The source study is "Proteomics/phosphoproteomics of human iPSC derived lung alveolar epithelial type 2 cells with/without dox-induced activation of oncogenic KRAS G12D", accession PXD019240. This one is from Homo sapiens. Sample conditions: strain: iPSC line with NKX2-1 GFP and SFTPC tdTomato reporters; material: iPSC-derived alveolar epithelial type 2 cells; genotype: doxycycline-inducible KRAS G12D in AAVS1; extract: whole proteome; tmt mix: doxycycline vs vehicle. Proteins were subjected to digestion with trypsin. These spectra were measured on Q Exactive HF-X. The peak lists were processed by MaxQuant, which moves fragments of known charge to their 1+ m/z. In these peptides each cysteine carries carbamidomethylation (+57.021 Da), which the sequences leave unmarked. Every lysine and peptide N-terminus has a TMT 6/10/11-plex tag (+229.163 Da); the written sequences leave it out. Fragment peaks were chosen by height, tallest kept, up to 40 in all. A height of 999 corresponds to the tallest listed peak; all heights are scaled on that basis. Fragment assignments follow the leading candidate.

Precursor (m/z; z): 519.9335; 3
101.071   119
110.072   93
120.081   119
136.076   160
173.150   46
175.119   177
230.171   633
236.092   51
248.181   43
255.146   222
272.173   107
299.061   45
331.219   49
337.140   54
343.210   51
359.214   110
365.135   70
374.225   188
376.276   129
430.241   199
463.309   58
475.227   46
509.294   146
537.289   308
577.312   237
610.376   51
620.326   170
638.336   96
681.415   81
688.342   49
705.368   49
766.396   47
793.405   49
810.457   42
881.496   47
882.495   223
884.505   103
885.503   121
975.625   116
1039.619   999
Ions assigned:
* 175.119 = y1 +R
* 272.173 = y2 +P
* 343.210 = y3 +A
* 430.241 = y4 +S
* 577.312 = y5 +F
* 705.368 = y6 +Q
* 374.225 = b2 +SG
* 537.289 = b3 +Y
* 638.336 = b4 +T
* 766.396 = b5 +Q
* 255.146 = y2-17
* 688.342 = y6-17
* 620.326 = b4-18
* 509.294 = a3
* 101.071 = imm Q
* 120.081 = imm F
* 136.076 = imm Y
* 230.171 = intact tag
Rank 1: SGYTQSQFSAPR
Estimated confidence: 99%
Calculated monoisotopic mass: 1556.7786 Da | Precursor error: +0.0 ppm | Backbone bonds with an ion: 10 of 11 | Protein match: Caprin-1 (CAPRIN1, Q14444) | Protein positions: 649-660